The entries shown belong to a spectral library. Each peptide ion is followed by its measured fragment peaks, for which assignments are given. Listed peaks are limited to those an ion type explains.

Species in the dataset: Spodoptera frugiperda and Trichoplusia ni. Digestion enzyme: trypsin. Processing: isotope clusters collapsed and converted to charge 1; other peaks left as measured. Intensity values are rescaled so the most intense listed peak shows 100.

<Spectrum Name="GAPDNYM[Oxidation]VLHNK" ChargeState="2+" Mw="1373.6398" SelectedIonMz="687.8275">
<masses>110.072 129.065 129.102 130.087 136.076 147.113 226.119 244.129 261.156 327.131 398.215 511.300 610.366 693.406 757.397 1085.539 1149.537 1246.590</masses>
<heights>100 14 88 35 43 62 20 8 59 34 45 25 14 13 10 11 7 29</heights>
<assignment>"imm. H" "b2" "y1-H2O" "y1-NH3" "imm. Y" "y1" "b3" "y2-NH3" "y2" "int PDN" "y3" "y4" "y5" "y6-CH4SO" "y6" "y9-CH4SO" "y9" "y10"</assignment>
</Spectrum>
Certainty: near certain, 99%

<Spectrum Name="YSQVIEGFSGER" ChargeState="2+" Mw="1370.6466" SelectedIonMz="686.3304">
<masses>120.081 136.076 158.093 175.119 223.108 361.149 379.161 448.215 652.305 781.346 894.431 993.500</masses>
<heights>33 95 11 74 18 32 23 14 72 75 100 47</heights>
<assignment>"imm. F" "imm. Y" "y1-NH3" "y1" "a2" "b3-H2O" "b3" "y4" "y6" "y7" "y8" "y9"</assignment>
</Spectrum>
Certainty: near certain, 99%

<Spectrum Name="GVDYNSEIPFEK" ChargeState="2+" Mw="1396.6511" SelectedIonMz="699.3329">
<masses>120.081 129.102 130.087 136.076 147.113 157.097 202.082 217.134 245.129 251.103 258.145 272.124 276.156 278.114 279.098 331.125 374.171 393.139 423.224 502.266 520.277 633.362 762.400 831.423 849.438 946.449 963.478 1126.544</masses>
<heights>13 75 8 38 14 28 7 9 13 30 15 28 17 5 6 6 19 3 9 5 100 10 5 4 10 4 6 3</heights>
<assignment>"imm. F" "a2" "y1-NH3" "imm. Y" "y1" "b2" "int NS" "int PF-CO" "int PF" "int DY-CO" "y2-H2O" "b3" "y2" "int YN" "int DY" "int NSE" "int PFE" "int DYN" "y3" "y4-H2O" "y4" "y5" "y6" "y7-H2O" "y7" "y8-NH3" "y8" "y9"</assignment>
</Spectrum>
Certainty: near certain, 99%

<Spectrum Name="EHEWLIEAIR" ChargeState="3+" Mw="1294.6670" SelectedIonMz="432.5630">
<masses>110.072 112.087 158.093 175.119 249.099 267.110 271.177 288.203 359.240 378.141 396.152 470.272 488.283 554.236 564.222 582.232 601.372 695.315</masses>
<heights>10 6 17 100 19 33 14 10 36 20 46 12 86 6 8 19 33 14</heights>
<assignment>"imm. H" "imm. R-NH3" "y1-NH3" "y1" "b2-H2O" "b2" "y2-NH3" "y2" "y3" "b3-H2O" "b3" "y4-H2O" "y4" "a4" "b4-H2O" "b4" "y5" "b5"</assignment>
</Spectrum>
Certainty: near certain, 99%

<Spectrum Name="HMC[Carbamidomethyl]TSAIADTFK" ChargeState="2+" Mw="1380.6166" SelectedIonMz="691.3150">
<masses>110.072 120.081 129.102 130.086 133.043 147.113 157.134 185.128 241.112 269.106 276.172 288.118 292.078 294.181 395.229 411.125 420.154 429.136 510.257 563.282 581.293 617.214 670.240 688.251 694.379 765.413 773.340 801.337 852.447 872.373 953.496 987.401 1070.435 1095.513 1113.523 1244.562</masses>
<heights>100 33 24 18 3 31 11 7 13 56 3 4 3 21 18 4 8 3 11 3 16 2 11 18 6 4 3 16 6 4 9 9 5 3 21 11</heights>
<assignment>"imm. H" "imm. F" "y1-H2O" "y1-NH3" "imm. C(cam)" "y1" "int AI-CO" "int AI" "a2" "b2" "y2-H2O" "int ADT" "int MC[Carbamidomethyl]" "y2" "y3" "b3-H2O" "int C[Carbamidomethyl]TSA" "b3" "y4" "y5-H2O" "y5" "b5" "b6-H2O" "b6" "y6" "y7" "a7" "b7" "y8" "b8" "y9" "b9" "b10-H2O" "y10-H2O" "y10" "y11"</assignment>
</Spectrum>
Certainty: near certain, 99%

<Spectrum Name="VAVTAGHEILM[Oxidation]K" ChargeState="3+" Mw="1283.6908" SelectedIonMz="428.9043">
<masses>110.072 129.102 130.087 143.118 147.113 171.113 230.150 294.148 393.712 407.233 508.263 649.359 722.423 779.442 843.439 850.480 914.476 951.526</masses>
<heights>33 41 19 100 31 59 12 15 9 9 26 9 9 11 25 24 22 35</heights>
<assignment>"imm. H" "y1-H2O" "y1-NH3" "a2" "y1" "b2" "y2-CH4SO" "y2" "y6^2" "y3" "y9^2" "y5" "y6-CH4SO" "y7-CH4SO" "y7" "y8-CH4SO" "y8" "y9-CH4SO"</assignment>
</Spectrum>
Certainty: near certain, 99%